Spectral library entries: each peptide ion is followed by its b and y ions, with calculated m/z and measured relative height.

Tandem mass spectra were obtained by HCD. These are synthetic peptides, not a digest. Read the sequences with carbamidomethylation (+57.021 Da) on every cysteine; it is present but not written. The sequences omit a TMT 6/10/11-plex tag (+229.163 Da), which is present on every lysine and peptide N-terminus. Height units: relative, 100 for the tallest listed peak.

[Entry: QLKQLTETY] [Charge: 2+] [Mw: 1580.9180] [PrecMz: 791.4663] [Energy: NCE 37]
| M/Z | Relative intensity | ion |
| :--- | :--- | :--- |
| 182.081 | 10 | y1+ |
| 283.129 | 11 | y2+ |
| 358.229 | 44 | b1+ |
| 471.313 | 23 | b2+ |
| 478.818 | 85 | b4++ |
| 535.360 | 66 | b5++ |
| 585.884 | 63 | b6++ |
| 650.405 | 100 | b7++ |
| 700.929 | 32 | b8++ |
| 828.571 | 11 | b3+ |
| 956.629 | 12 | b4+ |
| 1069.713 | 6 | b5+ |
| 1111.620 | 9 | y7+ |
| 1170.761 | 3 | b6+ |
| 1224.704 | 9 | y8+ |
| 1299.804 | 2 | b7+ |

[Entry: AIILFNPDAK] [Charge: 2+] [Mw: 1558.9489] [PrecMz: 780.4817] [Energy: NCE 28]
| M/Z | Relative intensity | ion |
| :--- | :--- | :--- |
| 301.207 | 32 | b1+ |
| 376.276 | 16 | y1+ |
| 414.291 | 54 | b2+ |
| 447.313 | 100 | y2+ |
| 527.375 | 53 | b3+ |
| 562.340 | 3 | y3+ |
| 640.460 | 49 | b4+ |
| 659.393 | 56 | y4+ |
| 773.435 | 33 | y5+ |
| 787.528 | 31 | b5+ |
| 901.571 | 30 | b6+ |
| 920.504 | 26 | y6+ |
| 998.624 | 1 | b7+ |
| 1033.588 | 20 | y7+ |
| 1113.651 | 23 | b8+ |
| 1146.672 | 15 | y8+ |
| 1184.688 | 3 | b9+ |
| 1259.756 | 8 | y9+ |

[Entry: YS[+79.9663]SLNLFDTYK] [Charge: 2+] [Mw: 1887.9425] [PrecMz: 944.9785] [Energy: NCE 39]
| M/Z | Relative intensity | ion |
| :--- | :--- | :--- |
| 376.276 | 100 | y1+ |
| 393.234 | 43 | b1+ |
| 539.339 | 28 | y2+ |
| 560.232 | 2 | b2+ |
| 640.387 | 72 | y3+ |
| 755.414 | 26 | y4+ |
| 902.482 | 25 | y5+ |
| 1015.566 | 11 | y6+ |
| 1129.609 | 12 | y7+ |
| 1242.693 | 4 | y8+ |
| 1329.725 | 5 | y9+ |

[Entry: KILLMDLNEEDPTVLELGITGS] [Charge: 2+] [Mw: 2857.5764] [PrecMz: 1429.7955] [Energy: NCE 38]
| M/Z | Relative intensity | ion |
| :--- | :--- | :--- |
| 264.119 | 5 | y3+ |
| 547.309 | 1 | y6+ |
| 587.428 | 15 | b1+ |
| 700.512 | 5 | b2+ |
| 813.596 | 17 | b3+ |
| 886.997 | 100 | b11++ |
| 926.680 | 16 | b4+ |
| 935.523 | 5 | b12++ |
| 986.047 | 14 | b13++ |
| 1035.582 | 3 | b14++ |
| 1057.721 | 8 | b5+ |
| 1092.124 | 2 | b15++ |
| 1156.645 | 2 | b16++ |
| 1172.748 | 22 | b6+ |
| 1285.832 | 6 | b7+ |
| 1399.875 | 6 | b8+ |
| 1528.917 | 3 | b9+ |
| 1657.960 | 3 | b10+ |
| 1772.987 | 5 | b11+ |